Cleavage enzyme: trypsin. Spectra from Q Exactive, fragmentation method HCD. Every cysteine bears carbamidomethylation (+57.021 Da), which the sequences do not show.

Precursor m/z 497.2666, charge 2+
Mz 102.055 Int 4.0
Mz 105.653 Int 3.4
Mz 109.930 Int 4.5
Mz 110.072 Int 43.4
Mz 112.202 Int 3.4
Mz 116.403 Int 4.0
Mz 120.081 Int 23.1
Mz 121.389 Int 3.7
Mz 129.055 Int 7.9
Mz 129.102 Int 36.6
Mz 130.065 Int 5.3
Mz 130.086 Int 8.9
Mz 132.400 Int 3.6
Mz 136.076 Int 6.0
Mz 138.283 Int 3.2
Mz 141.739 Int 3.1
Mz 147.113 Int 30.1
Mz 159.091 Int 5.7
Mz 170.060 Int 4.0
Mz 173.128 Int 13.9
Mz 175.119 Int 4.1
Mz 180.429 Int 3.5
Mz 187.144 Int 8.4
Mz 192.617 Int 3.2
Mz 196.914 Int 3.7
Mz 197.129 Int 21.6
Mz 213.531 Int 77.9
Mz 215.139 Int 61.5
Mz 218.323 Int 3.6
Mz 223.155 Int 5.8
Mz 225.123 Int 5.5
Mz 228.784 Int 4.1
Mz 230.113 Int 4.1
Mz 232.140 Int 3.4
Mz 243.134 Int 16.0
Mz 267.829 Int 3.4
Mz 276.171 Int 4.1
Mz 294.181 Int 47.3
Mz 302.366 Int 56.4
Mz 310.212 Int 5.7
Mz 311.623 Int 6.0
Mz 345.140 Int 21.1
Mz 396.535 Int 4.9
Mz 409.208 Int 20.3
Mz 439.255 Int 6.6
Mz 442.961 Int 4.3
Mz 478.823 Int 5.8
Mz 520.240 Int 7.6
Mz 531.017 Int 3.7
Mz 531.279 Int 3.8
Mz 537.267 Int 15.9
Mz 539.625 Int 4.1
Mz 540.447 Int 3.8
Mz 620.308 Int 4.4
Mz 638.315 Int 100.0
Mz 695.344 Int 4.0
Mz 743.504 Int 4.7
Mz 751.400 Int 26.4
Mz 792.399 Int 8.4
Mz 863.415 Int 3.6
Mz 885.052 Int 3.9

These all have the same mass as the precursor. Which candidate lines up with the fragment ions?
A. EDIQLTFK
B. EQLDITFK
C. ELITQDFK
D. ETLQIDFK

C, i.e. ELITQDFK. A count of matched b and y ions gives 2 for A, 2 for B, 7 for C and 3 for D.

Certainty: confident
Peak labels: y5 638.315, a2 215.139, y2 294.181, y1-18 129.102, y1 147.113, y6 751.400, immonium F 120.081, internal-TQD 345.140, y3 409.208, b2 243.134, y4 537.267, y1-17 130.086, y4-17 520.240, b4-18 439.255, b2-18 225.123, y5-18 620.308, internal-TQ 230.113, y2-18 276.171, a1 102.055